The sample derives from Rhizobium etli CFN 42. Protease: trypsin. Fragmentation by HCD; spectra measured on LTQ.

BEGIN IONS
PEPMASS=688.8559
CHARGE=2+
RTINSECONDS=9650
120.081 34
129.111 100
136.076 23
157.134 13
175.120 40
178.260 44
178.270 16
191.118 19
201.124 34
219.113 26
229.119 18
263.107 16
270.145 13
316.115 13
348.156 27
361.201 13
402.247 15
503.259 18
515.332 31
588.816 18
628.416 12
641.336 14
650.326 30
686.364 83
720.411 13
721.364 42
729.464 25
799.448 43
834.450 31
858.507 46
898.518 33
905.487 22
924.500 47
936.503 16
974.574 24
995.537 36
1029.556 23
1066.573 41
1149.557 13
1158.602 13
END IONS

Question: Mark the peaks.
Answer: 686.364 [y5] | 799.448 [y6] | 175.120 [y1] | 120.081 [imm. F] | 898.518 [y7] | 348.156 [b3] | 219.113 [b2] | 1029.556 [y8] | 191.118 [a2] | 361.201 [y2] | 1158.602 [y9]

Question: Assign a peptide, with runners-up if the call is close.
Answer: FAEMVIPVEWR
ID confidence: confident
Not ruled out: none

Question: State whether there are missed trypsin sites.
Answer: No.

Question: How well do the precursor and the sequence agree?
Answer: Expected m/z 688.8552; deviation +1.0 ppm.